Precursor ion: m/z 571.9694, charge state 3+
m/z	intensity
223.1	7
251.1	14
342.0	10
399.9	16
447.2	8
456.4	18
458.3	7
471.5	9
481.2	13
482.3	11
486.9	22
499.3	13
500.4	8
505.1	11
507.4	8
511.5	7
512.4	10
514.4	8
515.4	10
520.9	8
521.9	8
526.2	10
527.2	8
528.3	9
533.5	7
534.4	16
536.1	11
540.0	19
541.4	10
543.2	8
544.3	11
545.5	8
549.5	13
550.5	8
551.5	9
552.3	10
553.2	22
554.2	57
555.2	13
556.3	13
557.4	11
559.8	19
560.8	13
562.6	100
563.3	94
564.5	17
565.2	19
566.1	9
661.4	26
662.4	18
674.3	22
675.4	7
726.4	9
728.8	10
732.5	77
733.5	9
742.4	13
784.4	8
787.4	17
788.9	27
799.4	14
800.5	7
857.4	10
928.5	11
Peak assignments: 674.3 -> y(6) | 787.4 -> y(7) | 458.3 -> y(8)(2+) | 486.9 -> y(9)(2+) | 551.5 -> y(10)(2+) | 732.5 -> y(13)(2+) | 788.9 -> y(14)(2+) | 251.1 -> b(2) | 526.2 -> b(4) | 742.4 -> b(6) | 799.4 -> b(7) | 520.9 -> b(9)(2+) | 549.5 -> b(10)(2+) | 784.4 -> b(14)(2+) | 223.1 -> a(2) | 675.4 -> y(6)+i | 800.5 -> b(7)+i
Peptide candidates:
1) HIFQSEGKIGNQVEK	0.99
Mods: none | Elemental formula: C75H120N22O24 | Calculated monoisotopic mass: 1712.8846 Da | Explained intensity: 27% | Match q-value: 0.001 | Measured neutral mass: 1712.886 Da | Termini: one end was not made by the enzyme | Order not fixed by the main ion series: F3-Q4, N11-E14

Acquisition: Sample details: run type: standard; material: synthetic tryptic peptide pool. The peptide ions were fragmented by CID; the mass spectrometer was Orbitrap Fusion ETD. Fragments were measured at unit resolution, so match them within 0.5 m/z. These are synthetic peptides, not a digest.